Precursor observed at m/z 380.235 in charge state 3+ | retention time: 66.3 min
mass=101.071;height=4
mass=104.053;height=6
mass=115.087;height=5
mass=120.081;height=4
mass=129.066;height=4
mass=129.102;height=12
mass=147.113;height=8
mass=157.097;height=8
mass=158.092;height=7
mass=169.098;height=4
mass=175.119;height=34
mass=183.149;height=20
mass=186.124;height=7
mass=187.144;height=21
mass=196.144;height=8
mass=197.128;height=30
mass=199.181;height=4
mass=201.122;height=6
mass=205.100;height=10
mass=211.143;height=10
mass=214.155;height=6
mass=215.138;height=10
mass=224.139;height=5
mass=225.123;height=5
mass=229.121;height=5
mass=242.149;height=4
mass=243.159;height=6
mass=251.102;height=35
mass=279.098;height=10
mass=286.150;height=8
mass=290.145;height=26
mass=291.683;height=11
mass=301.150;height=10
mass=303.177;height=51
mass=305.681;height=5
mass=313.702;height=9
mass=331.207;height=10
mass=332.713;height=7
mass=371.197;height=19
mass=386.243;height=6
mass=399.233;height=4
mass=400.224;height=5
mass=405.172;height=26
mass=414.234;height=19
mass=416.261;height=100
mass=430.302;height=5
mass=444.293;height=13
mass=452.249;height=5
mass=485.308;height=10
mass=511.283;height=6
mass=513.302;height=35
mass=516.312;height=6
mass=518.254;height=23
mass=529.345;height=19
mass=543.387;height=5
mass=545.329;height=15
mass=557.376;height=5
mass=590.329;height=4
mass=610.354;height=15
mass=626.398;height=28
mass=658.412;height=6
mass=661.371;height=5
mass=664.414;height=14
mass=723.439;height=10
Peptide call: GKDIVPIIGAR 99%
Elemental formula: C51H91N15O14
Share of listed intensity explained: 53%
Bond coverage: 8 of 10
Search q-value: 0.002
Neutral mass: 1137.683 Da
Peak annotations: 101.071 -> int. GA-CO, 129.066 -> int. GA, 158.092 -> y1-NH3, 169.098 -> b2-NH3, 175.119 -> y1, 183.149 -> int. PI-CO, 186.124 -> b2, 197.128 -> int. VP, 211.143 -> int. PI, 242.149 -> int. IGA, 286.150 -> y3-NH3, 301.150 -> b3, 303.177 -> y3, 305.681 -> b6++, 313.702 -> y6++, 399.233 -> y4-NH3, 414.234 -> b4, 416.261 -> y4, 485.308 -> a5, 513.302 -> b5, 529.345 -> y5, 610.354 -> b6, 626.398 -> y6, 723.439 -> b7

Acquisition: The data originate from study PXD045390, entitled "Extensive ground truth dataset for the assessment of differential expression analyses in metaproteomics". Proteins were proteolysed with trypsin. Acquisition: HCD on Orbitrap Exploris 480.